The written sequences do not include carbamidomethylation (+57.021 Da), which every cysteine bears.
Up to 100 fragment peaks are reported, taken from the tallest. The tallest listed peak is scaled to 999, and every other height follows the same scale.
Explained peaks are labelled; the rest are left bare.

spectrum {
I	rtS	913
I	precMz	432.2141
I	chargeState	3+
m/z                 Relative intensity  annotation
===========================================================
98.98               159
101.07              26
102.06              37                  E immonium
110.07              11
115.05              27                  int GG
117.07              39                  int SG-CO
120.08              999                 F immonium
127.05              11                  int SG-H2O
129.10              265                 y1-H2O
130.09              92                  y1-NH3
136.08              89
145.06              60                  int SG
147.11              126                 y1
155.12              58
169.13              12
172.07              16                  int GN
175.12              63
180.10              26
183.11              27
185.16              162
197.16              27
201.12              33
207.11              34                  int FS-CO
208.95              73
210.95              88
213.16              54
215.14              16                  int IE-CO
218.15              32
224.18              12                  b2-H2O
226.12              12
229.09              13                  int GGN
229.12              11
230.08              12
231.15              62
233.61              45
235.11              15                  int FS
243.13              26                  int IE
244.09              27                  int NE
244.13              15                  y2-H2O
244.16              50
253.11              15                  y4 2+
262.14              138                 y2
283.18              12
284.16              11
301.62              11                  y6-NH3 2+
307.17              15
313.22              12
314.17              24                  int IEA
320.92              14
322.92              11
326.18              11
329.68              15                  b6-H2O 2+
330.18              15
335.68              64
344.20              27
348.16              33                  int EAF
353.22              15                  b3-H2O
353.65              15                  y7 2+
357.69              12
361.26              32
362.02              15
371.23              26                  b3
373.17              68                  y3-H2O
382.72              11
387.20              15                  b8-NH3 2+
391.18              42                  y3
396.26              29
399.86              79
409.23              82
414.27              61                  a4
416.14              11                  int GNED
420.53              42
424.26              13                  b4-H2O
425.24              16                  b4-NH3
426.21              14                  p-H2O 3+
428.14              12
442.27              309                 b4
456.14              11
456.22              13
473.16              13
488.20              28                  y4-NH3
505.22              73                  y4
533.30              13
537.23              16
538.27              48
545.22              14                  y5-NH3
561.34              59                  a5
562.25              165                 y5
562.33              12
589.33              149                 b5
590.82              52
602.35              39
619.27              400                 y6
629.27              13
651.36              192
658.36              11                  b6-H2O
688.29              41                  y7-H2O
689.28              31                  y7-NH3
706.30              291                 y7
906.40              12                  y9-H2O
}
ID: KIEAFSGGNEDK
Confidence: 0.99
Modifications: none; Formula: C55H87N15O21; Theoretical neutral mass: 1293.6201 Da; Mass error: +0.3 ppm; Precursor neutral mass: 1293.620 Da; Order not fixed by the main ion series: K1-E3

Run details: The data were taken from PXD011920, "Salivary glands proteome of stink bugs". Comparative proteomics of salivary glands from two phytophagous stink bugs, the invasive brown marmorated stink bug and the native southern green stink bug, to characterise salivary proteins potentially involved in plant-insect interactions. Salivary glands were dissected from mature females of each species and analysed by LC-MS/MS. The sample: material: salivary glands (mature females); extract: soluble protein, trypsin digest. The protease used was trypsin. The mass spectrometer was Q Exactive Plus.